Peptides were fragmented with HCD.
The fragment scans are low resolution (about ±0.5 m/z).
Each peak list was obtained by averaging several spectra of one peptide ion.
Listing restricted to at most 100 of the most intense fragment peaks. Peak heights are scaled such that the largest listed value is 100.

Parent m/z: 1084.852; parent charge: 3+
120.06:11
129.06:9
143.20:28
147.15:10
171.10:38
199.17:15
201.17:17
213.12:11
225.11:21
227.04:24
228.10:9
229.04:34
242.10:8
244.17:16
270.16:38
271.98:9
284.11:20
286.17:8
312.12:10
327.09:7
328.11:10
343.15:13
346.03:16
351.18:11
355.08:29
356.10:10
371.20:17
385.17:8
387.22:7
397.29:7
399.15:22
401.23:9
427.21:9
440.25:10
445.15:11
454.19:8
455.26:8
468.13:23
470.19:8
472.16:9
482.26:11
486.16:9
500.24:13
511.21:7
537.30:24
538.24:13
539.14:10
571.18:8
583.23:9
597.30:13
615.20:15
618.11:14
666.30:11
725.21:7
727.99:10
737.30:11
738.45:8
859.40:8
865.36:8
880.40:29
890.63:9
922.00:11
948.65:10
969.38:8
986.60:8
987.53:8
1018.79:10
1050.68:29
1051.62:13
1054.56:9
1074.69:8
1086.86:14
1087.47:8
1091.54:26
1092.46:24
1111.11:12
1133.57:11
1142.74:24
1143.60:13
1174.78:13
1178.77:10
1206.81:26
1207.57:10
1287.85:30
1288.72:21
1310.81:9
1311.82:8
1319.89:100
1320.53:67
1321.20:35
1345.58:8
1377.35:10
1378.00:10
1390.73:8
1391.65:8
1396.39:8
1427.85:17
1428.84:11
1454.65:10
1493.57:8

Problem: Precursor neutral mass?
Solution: It comes to 3251.534 Da, via (m/z − 1.00728) × 3.

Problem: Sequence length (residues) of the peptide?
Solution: 30 residues in total.

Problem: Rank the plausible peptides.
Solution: GLVETDPEGALAGFDQVVSM[Oxidation]EPEKAEWGFK
Probability: 0.99

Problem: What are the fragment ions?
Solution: 120.06 Imm-F, 129.06 y1-H2O, 143.20 a2, 147.15 y1, 171.10 b2, 242.10 a3, 270.16 b3, 351.18 y3, 371.20 a4, 399.15 b4, 482.26 b5-H2O, 500.24 b5, 537.30 y4, 597.30 b6-H2O, 615.20 b6, 666.30 y5, 727.99 y12²⁺ or b15-H2O²⁺, 737.30 y6, 865.36 y7, 880.40 b9-H2O or y24³⁺, 948.65 y16²⁺, 969.38 b10, 1050.68 y18²⁺, 1054.56 a11, 1091.54 y9, 1142.74 y20²⁺, 1206.81 y22²⁺, 1319.89 y24²⁺, 1377.35 y25²⁺, 1427.85 y26²⁺, 1454.65 y12

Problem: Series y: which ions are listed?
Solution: y1, y3, y4, y5, y6, y7, y9, y12, y16, y18, y20, y22, y24, y25 and y26.

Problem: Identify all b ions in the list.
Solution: b2, b3, b4, b5, b6 and b10.